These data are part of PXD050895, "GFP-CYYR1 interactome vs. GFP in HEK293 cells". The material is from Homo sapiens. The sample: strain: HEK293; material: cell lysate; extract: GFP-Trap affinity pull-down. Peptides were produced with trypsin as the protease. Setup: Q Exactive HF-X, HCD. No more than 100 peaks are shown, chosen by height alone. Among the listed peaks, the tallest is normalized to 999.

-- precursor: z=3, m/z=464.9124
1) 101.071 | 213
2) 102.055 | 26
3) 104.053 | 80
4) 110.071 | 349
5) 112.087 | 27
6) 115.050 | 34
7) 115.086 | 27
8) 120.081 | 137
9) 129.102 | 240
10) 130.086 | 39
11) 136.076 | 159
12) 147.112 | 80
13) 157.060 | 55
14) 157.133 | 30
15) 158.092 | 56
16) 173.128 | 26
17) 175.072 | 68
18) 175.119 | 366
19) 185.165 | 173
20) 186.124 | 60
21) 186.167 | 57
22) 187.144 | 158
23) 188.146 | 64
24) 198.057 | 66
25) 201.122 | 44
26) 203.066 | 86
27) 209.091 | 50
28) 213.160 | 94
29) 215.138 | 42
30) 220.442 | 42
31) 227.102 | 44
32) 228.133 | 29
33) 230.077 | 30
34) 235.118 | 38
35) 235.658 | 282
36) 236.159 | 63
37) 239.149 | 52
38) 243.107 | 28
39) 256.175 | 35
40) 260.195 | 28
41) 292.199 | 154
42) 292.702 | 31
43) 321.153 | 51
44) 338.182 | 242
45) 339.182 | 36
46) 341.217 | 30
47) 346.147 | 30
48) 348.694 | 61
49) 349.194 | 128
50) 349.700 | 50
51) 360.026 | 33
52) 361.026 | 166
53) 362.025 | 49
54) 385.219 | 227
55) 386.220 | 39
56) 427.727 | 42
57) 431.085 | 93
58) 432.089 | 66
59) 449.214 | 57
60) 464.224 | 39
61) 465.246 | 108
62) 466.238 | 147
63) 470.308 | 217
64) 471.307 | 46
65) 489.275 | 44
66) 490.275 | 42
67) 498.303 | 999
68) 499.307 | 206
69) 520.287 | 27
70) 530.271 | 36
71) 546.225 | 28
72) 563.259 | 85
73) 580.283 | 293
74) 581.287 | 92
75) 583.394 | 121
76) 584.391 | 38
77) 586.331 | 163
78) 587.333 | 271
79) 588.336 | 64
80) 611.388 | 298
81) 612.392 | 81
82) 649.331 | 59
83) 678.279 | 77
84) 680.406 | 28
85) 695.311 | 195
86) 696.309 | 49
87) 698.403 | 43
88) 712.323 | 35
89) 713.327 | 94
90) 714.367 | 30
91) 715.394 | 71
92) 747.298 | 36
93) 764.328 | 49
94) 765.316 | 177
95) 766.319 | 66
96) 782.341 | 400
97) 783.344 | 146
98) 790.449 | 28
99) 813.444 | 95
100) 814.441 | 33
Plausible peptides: {"VRELISDNQYR": "99%"}
PTMs: none; Chemical formula: C59H97N19O20; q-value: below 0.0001; From protein: DNA replication licensing factor MCM3 (MCM3, P25205); Position in protein: 36-46; Taxon: Homo sapiens; Observed mass: 1391.715 Da; Stretches of unproven order: V1-R2, N8-Q9
Peaks accounted for: 101.07 Imm-Q, 102.06 Imm-E, 112.09 Imm-R-NH3, 120.08 b(2)-NH3²⁺, 136.08 Imm-Y, 158.09 y(1)-NH3, 173.13 int. IS-CO, 175.07 int. SD-CO, 175.12 y(1), 201.12 int. IS, 203.07 int. SD, 230.08 int. DN, 239.15 b(2)-NH3, 243.11 int. NQ, 256.18 b(2), 321.15 y(2)-NH3, 338.18 y(2), 339.18 y(2) isotope, 385.22 b(3), 386.22 b(3) isotope, 449.21 y(3)-NH3, 470.31 a(4), 471.31 a(4) isotope, 498.30 b(4), 499.31 b(4) isotope, 563.26 y(4)-NH3, 580.28 y(4), 581.29 y(4) isotope, 583.39 a(5), 611.39 b(5), 612.39 b(5) isotope, 678.28 y(5)-NH3, 680.41 b(6)-H2O, 695.31 y(5), 696.31 y(5) isotope, 764.33 y(6)-H2O, 765.32 y(6)-NH3, 766.32 y(6)-NH3 isotope, 782.34 y(6), 783.34 y(6) isotope, 813.44 b(7), 814.44 b(7) isotope